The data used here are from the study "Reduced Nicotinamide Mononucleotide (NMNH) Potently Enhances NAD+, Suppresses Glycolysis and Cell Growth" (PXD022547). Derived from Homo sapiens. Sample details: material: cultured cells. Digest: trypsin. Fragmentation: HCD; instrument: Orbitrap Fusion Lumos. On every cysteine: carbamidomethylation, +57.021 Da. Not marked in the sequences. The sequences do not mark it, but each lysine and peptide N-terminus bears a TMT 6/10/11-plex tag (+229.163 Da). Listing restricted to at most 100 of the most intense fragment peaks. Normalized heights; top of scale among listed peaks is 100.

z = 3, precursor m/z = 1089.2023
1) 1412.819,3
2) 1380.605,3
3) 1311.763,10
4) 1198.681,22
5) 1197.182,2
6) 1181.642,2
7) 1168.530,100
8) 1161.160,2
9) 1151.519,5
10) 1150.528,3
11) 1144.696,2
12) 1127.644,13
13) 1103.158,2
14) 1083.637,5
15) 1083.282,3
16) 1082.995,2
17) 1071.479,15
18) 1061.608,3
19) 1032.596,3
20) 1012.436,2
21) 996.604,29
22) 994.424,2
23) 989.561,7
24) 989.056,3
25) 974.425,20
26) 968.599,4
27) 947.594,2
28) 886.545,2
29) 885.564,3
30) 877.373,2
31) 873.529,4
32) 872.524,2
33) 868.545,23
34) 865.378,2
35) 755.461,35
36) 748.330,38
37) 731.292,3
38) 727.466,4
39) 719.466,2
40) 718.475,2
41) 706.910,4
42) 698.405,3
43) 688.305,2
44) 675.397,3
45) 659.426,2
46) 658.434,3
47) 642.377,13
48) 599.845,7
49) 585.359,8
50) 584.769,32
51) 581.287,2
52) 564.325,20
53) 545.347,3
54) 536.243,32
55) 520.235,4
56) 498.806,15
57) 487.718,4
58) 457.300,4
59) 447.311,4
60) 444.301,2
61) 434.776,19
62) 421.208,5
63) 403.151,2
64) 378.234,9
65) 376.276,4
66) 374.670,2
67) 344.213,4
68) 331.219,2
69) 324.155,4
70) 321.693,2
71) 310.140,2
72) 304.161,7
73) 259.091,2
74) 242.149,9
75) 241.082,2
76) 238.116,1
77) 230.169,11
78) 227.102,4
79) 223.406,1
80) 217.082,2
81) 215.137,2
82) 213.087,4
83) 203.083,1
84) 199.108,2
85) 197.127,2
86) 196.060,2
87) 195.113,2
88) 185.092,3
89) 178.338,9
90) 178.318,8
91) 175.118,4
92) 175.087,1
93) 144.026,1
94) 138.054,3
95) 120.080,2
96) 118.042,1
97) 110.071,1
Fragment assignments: 175.12 -> y1 +R; 304.16 -> y2 +E; 520.24 -> y4 +SE; 748.33 -> y6 +PM; 374.67 -> y6++; 877.37 -> y7 +E; 974.43 -> y8 +P; 487.72 -> y8++; 1071.48 -> y9 +P; 536.24 -> y9++; 1168.53 -> y10 +P; 584.77 -> y10++; 1380.61 -> y12 +PD; 344.21 -> b1 +N; 457.30 -> b2 +L; 585.36 -> b3 +Q; 642.38 -> b4 +G; 755.46 -> b5 +L; 868.55 -> b6 +L; 996.60 -> b7 +Q; 1127.64 -> b8 +M; 1198.68 -> b9 +A; 1311.76 -> b10 +I; 1412.82 -> b11 +T; 1150.53 -> y10-H2O; 727.47 -> a5; 185.09 -> internal PD-CO; 195.11 -> internal PP; 197.13 -> internal IT-H2O; 199.11 -> internal EP-CO; 203.08 -> internal MA; 213.09 -> internal PD; 215.14 -> internal IT; 217.08 -> internal SE; 227.10 -> internal EP; 241.08 -> internal EE-H2O; 242.15 -> internal LQ; 259.09 -> internal EE; 310.14 -> internal PDP; 324.16 -> internal PPE; 421.21 -> internal PPPE; 230.17 -> cleaved tag
Best match: NLQGLLQMAITAGSEEPDPPPEPMSEER
Confidence: 99%
Runners-up: -
Chemical formula: C136[13C]4H226N35[15N]O49S2 | Theoretical neutral mass: 3264.5845 Da | Cleavages seen: 20 of 27 | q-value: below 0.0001 | Source protein: Hsp70-binding protein 1 (HSPBP1, Q9NZL4) | Species: Homo sapiens | Observed mass: 3264.585 Da | Order not fixed by the main ion series: A12-E16, P17-D18, P23-M24, S25-E26